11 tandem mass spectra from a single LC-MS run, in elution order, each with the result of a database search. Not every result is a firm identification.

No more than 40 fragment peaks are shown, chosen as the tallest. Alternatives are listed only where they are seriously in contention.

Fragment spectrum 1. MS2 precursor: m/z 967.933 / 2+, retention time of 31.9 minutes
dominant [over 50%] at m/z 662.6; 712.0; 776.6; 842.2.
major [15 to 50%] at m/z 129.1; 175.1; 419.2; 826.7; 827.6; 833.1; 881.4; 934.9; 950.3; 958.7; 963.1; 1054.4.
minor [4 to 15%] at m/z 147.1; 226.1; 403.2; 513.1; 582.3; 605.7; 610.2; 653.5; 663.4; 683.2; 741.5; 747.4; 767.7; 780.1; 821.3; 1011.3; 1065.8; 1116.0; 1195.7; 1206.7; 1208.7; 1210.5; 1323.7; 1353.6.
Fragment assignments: 129.1 -> y(1)-H2O | 147.1 -> y(1) | 419.2 -> y(4) | 513.1 -> b(4) | 582.3 -> y(5) | 653.5 -> y(11)-H2O++ | 662.6 -> y(11)++ | 683.2 -> y(6) | 712.0 -> y(12)++ | 776.6 -> y(13)++ | 881.4 -> b(7) | 1054.4 -> y(9) | 1210.5 -> y(10) | 1323.7 -> y(11) | 1353.6 -> b(11)
Rank 1: TC[+31.9898]M[+15.9949]EVLRENQTYGTNK (confidence 85%)

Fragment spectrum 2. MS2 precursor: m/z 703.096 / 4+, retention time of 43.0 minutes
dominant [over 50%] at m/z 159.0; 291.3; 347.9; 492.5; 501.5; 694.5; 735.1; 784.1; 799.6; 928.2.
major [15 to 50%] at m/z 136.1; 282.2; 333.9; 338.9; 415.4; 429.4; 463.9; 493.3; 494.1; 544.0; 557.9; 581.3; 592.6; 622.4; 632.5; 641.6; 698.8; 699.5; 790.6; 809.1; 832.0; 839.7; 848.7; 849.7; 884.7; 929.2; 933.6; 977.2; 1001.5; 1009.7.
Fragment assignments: 136.1 -> immonium Y | 282.2 -> b(5)-H2O++ | 291.3 -> b(5)++ | 347.9 -> b(6)++ | 429.4 -> b(7)++ | 501.5 -> b(9)++ | 557.9 -> b(10)++ | 581.3 -> b(5) | 622.4 -> b(11)++ | 641.6 -> b(17)+++ or y(11)++ | 694.5 -> b(6) | 735.1 -> y(14)-H3PO4++ | 784.1 -> y(14)++ | 799.6 -> y(15)-H3PO4++ | 848.7 -> y(15)++ | 933.6 -> y(17)++ | 977.2 -> y(18)++ | 1001.5 -> b(9) | 1009.7 -> y(19)-H3PO4++
Rank 1: RISHSLYSGIEGLDES[+79.9663]PTRNAALSR (confidence 85%); else RISHSLYSGIEGLDESPTRNAALS[+79.9663]R (confidence 5%)
Localization is not certain.

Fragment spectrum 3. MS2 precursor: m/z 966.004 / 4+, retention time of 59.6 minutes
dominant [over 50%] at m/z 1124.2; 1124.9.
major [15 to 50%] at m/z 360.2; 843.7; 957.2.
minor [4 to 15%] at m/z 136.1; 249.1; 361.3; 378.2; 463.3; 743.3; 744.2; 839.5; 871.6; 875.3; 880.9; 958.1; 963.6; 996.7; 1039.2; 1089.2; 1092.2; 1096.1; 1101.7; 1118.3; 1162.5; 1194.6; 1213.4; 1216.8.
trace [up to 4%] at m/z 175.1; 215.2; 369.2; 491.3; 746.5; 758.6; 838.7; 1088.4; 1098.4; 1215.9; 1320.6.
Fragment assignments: 136.1 -> immonium Y | 175.1 -> y(1) | 215.2 -> b(2) | 360.2 -> b(3)-H2O | 361.3 -> b(3)-H2O M+1 | 378.2 -> b(3) | 463.3 -> a(4) | 491.3 -> b(4) | 743.3 -> y(15)++ | 843.7 -> y(17)++ | 880.9 -> y(26)+++ | 963.6 -> y(28)+++ | 996.7 -> y(10) | 1118.3 -> y(33)-H2O+++ or y(33)-NH3+++ | 1124.2 -> y(33)+++ | 1194.6 -> y(12)
Rank 1: ITYIPGTQVTFPPRPYNAASLSPGHPTHLAAAASAER picked at isotope +1 (confidence 85%); else ITYIPGTQVTFPPRPYN[+0.9840]AASLSPGHPTHLAAAASAER (confidence 5%)
Deamidation and a 13C precursor both add about 1 Da.

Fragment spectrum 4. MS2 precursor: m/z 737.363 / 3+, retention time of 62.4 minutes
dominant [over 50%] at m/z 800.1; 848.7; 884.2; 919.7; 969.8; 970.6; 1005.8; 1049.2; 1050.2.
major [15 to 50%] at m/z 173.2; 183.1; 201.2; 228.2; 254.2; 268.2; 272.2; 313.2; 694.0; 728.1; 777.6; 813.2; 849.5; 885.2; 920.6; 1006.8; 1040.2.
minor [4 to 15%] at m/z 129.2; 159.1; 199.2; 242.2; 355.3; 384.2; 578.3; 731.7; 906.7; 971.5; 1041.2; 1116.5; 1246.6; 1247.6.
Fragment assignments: 129.2 -> y(1)-H2O | 173.2 -> a(2) | 183.1 -> b(2)-H2O | 201.2 -> b(2) | 254.2 -> b(3)-H2O | 272.2 -> b(3) | 355.3 -> b(4)-H2O | 728.1 -> y(12)++ | 731.7 -> precursor-H2O+++ | 777.6 -> y(13)++ | 813.2 -> y(14)++ | 848.7 -> y(15)++ | 884.2 -> y(16)++ | 919.7 -> y(17)++ | 969.8 -> y(18)++ | 1005.8 -> y(19)++ | 1040.2 -> y(20)-H2O++ | 1049.2 -> y(20)++ | 1116.5 -> y(9)
Rank 1: ISATAAAAVLS[-18.0106]REPYM[+15.9949]CVQCK (confidence 45%); else ISATAAAAVLSRE[-18.0106]PYM[+15.9949]CVQCK (confidence 40%)
Localization is not certain.

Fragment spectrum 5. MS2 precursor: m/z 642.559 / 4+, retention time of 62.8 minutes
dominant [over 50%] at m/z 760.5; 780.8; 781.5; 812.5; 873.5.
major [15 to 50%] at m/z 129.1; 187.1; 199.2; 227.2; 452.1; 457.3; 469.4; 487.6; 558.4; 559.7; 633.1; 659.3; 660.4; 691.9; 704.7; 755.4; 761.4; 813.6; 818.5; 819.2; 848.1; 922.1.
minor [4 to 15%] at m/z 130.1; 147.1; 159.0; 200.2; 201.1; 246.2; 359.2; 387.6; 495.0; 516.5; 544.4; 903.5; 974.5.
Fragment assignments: 129.1 -> y(1)-H2O or b(2)++ | 147.1 -> y(1) | 246.2 -> y(2) | 359.2 -> y(3) | 487.6 -> b(9)++ | 544.4 -> b(10)++ | 558.4 -> y(5) | 659.3 -> y(6) | 660.4 -> y(6) M+1 | 755.4 -> b(14)++ | 760.5 -> y(7) | 761.4 -> y(7) M+1 | 812.5 -> b(15)++ | 848.1 -> b(16)++ | 873.5 -> y(8) | 903.5 -> b(8) | 974.5 -> b(9)
Rank 1: KKTDDDAEAICS[-18.0106]M[+15.9949]CNALTTAQIVK (confidence 80%)

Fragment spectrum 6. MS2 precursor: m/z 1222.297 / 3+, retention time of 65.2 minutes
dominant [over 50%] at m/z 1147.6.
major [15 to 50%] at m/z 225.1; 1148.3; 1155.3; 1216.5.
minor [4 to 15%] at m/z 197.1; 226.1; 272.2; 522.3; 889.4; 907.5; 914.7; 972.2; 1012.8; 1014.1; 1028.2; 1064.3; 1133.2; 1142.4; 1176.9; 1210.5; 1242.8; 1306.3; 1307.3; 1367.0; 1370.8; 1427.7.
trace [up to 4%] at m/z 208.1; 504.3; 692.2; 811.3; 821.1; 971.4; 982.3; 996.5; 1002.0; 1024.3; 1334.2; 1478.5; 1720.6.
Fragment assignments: 197.1 -> a(2) | 225.1 -> b(2) | 272.2 -> y(2) | 504.3 -> b(5)-H2O | 522.3 -> b(5) | 811.3 -> b(8) | 971.4 -> y(19)++ | 1028.2 -> y(20)++ | 1133.2 -> y(22)++ or b(22)-NH3++ | 1147.6 -> y(33)+++ | 1176.9 -> y(23)++ | 1306.3 -> y(25)++ | 1427.7 -> y(27)++ | 1720.6 -> y(33)++
Rank 1: SHPSLSTTNQQMSPIIQSVGSTSSSPALLGIREPR picked at isotope +1 (confidence 35%)

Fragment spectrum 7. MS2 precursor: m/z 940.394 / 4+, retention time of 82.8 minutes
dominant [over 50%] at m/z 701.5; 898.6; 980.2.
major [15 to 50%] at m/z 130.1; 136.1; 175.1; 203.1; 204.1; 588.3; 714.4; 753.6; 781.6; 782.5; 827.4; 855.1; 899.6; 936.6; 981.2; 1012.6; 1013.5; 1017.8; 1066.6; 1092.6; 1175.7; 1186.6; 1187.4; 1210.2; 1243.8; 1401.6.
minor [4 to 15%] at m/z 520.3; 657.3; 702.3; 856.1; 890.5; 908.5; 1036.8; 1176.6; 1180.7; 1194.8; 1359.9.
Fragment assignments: 130.1 -> y(1)-NH3 | 136.1 -> immonium Y | 175.1 -> a(2) | 203.1 -> b(2) | 204.1 -> y(2) | 520.3 -> y(5) | 588.3 -> y(11)++ | 657.3 -> y(6) | 701.5 -> y(13)++ | 714.4 -> y(7) | 781.6 -> y(15)++ | 827.4 -> y(8) | 855.1 -> y(16)++ | 898.6 -> y(17)++ | 980.2 -> y(18)++ | 1012.6 -> y(10) | 1013.5 -> y(10) M+1 | 1036.8 -> y(19)++ | 1175.7 -> y(11) | 1176.6 -> y(11) M+1 | 1210.2 -> y(34)+++ | 1401.6 -> y(13)
Rank 1: MACGAE[-18.0106]FSM[+15.9949]LMDCKGNLYSFGCPEYGQLGHNSDGK (confidence 10%); else MACGAEFS[-18.0106]M[+15.9949]LMDCKGNLYSFGCPEYGQLGHNSDGK (confidence 10%); else MACGAEFSM[+15.9949]LMD[-18.0106]CKGNLYSFGCPEYGQLGHNSDGK (confidence 10%); else MACGAEFS[-18.0106]MLM[+15.9949]DCKGNLYSFGCPEYGQLGHNSDGK (confidence 5%)
Localization is not certain.

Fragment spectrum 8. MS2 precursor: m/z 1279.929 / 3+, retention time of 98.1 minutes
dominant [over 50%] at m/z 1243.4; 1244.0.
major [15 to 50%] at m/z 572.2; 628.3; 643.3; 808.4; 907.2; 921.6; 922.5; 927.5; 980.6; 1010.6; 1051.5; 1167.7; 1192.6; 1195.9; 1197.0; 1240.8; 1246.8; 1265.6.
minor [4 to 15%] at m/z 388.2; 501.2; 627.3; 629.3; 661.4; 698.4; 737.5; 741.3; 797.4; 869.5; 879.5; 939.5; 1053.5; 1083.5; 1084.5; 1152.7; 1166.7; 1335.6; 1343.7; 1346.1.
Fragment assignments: 741.3 -> y(6) | 907.2 -> y(16)++ | 927.5 -> y(7) | 1053.5 -> b(10) | 1083.5 -> y(9) | 1166.7 -> b(11) | 1265.6 -> b(12) | 1335.6 -> y(25)++ | 1343.7 -> y(11)
Rank 1: VQAEHSESGQLVGVDLSTGEPMVAAEMGVWDNYCVK picked at isotope +2 (confidence 90%)

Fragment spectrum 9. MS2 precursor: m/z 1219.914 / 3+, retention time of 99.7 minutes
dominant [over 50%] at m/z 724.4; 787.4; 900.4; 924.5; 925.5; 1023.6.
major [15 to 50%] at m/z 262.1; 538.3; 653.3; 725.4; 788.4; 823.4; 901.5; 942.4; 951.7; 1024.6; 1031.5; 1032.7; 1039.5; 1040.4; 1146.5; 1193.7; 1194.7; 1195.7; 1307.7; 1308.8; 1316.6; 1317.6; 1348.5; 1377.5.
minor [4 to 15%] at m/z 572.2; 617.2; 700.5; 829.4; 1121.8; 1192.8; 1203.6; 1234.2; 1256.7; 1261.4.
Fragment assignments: 262.1 -> y(2) | 538.3 -> y(4) | 617.2 -> b(5) | 653.3 -> y(5) | 724.4 -> y(6) | 725.4 -> y(6) M+1 | 787.4 -> b(7) | 788.4 -> b(7) M+1 | 823.4 -> y(7) | 900.4 -> b(8) | 901.5 -> b(8) M+1 | 924.5 -> y(8) | 1023.6 -> y(9) | 1024.6 -> y(9) M+1 | 1031.5 -> b(9) | 1032.7 -> b(9) M+1 | 1146.5 -> b(10) | 1193.7 -> y(11) | 1194.7 -> y(11) M+1 | 1203.6 -> b(11) | 1261.4 -> b(24)++ | 1307.7 -> y(12) | 1308.8 -> b(25)-H2O++ | 1316.6 -> b(12)
Rank 1: RTDEDAVLMDGLTESDTASVNENGLVTVADYISR picked at isotope +1 (confidence 80%); else RTDEDAVLMDGLTESDTASVNEN[+0.9840]GLVTVADYISR (confidence 5%)

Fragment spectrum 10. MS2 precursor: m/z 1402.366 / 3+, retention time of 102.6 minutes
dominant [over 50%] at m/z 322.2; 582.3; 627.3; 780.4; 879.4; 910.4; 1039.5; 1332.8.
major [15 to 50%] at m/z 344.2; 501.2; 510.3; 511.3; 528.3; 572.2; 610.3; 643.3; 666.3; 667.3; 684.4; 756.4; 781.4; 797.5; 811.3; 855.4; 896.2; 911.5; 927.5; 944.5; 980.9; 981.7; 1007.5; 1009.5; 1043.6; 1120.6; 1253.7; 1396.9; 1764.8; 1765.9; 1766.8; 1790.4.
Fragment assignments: 322.2 -> y(2) | 510.3 -> b(6)-H2O | 511.3 -> b(6)-NH3 | 528.3 -> b(6) | 610.3 -> b(7)-NH3 | 627.3 -> b(7) | 666.3 -> y(5) | 667.3 -> b(8)-NH3 | 684.4 -> b(8) | 780.4 -> y(6) | 781.4 -> y(6) M+1 | 797.5 -> b(9) | 879.4 -> y(7) | 896.2 -> y(15)++ | 927.5 -> b(10)-NH3 | 944.5 -> b(10) | 1007.5 -> y(8) | 1043.6 -> b(11) | 1120.6 -> y(9) | 1396.9 -> y(25)++
Rank 1: LAGGNDVGIFVAGIQEGTSAEQEGLQEGDQILKVNTQDFR picked at isotope +1 (confidence 60%); else LAGGNDVGIFVAGIQEGTSAEQEGLQ[+0.9840]EGDQILKVNTQDFR (confidence 10%); else LAGGNDVGIFVAGIQEGTSAEQEGLQEGDQ[+0.9840]ILKVNTQDFR (confidence 10%); else LAGGNDVGIFVAGIQEGTSAEQ[+0.9840]EGLQEGDQILKVNTQDFR (confidence 5%)

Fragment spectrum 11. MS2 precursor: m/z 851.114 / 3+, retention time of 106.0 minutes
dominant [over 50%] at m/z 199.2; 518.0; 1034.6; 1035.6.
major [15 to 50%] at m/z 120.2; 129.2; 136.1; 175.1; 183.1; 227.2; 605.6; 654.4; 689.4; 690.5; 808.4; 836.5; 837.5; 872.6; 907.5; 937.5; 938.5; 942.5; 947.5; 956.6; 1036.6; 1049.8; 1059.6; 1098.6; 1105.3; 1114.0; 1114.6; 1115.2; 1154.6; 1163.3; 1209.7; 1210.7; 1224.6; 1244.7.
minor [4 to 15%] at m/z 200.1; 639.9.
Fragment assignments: 120.2 -> immonium F | 175.1 -> y(1) | 199.2 -> a(2) | 227.2 -> b(2) | 518.0 -> y(9)++ | 605.6 -> b(11)-H3PO4++ | 689.4 -> y(6) | 836.5 -> y(7) | 837.5 -> y(7) M+1 | 937.5 -> y(8) | 938.5 -> y(8) M+1 | 956.6 -> y(17)-H3PO4++ | 1034.6 -> y(9) | 1035.6 -> y(9) M+1 | 1049.8 -> y(19)-H3PO4++ | 1098.6 -> y(19)++ | 1163.3 -> y(20)++ | 1209.7 -> b(11)-H3PO4 | 1210.7 -> b(11)-H3PO4 M+1 | 1244.7 -> y(11)
Rank 1: LLEGEESRIS[+79.9663]LPLPTFSSLNLR (confidence 55%); else LLEGEES[+79.9663]RISLPLPTFSSLNLR (confidence 30%)
Localization is not certain.

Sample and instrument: Species of origin: Mus musculus. Recorded for this sample: strain: TX1072 female embryonic stem cell line or derived clone; material: embryonic stem cell nuclear extract; extract: anti-FLAG immunoprecipitation, on-bead digest. Proteins were proteolysed with trypsin. Which instrument and fragmentation? Orbitrap Fusion and HCD. MS2 resolution: low (0.5 m/z tolerance).